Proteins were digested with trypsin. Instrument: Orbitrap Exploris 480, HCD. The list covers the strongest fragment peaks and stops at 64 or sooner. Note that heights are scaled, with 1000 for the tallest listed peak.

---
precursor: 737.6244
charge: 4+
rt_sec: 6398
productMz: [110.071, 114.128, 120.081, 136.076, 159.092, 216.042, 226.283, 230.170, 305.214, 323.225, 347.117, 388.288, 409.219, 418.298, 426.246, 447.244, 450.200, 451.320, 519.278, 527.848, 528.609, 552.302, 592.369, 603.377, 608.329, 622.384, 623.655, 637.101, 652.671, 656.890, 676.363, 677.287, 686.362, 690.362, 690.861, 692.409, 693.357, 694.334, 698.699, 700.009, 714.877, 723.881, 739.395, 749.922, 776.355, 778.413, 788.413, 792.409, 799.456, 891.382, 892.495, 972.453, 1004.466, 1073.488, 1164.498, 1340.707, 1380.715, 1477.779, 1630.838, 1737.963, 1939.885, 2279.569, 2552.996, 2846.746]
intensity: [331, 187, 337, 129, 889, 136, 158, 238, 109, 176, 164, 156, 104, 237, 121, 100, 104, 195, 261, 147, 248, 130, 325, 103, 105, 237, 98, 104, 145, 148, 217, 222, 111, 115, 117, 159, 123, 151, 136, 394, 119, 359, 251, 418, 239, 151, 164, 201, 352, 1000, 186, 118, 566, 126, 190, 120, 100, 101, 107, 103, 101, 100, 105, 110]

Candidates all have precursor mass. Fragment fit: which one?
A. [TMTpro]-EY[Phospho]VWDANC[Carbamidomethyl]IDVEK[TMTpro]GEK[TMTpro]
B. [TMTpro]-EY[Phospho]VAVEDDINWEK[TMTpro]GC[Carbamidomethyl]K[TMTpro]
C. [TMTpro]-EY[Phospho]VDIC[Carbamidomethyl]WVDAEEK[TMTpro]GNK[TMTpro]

(C)
Matching the b and y ions to the spectrum gives 3 for A, 3 for B and 14 for C.

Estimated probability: 0.99
Labelled peaks: 451.320 is y1 | 622.384 is y3 | 527.848 is y4++ | 592.369 is y5++ | 656.890 is y6++ | 692.409 is y7++ | 749.922 is y8++ | 799.456 is y9++ | 892.495 is y10++ | 677.287 is b2 | 776.355 is b3 | 891.382 is b4 | 1004.466 is b5 | 1164.498 is b6 | 347.117 is int C[Carbamidomethyl]W | 136.076 is Y immonium | 159.092 is W immonium | 216.042 is Y(ph) immonium | 305.214 is intact tag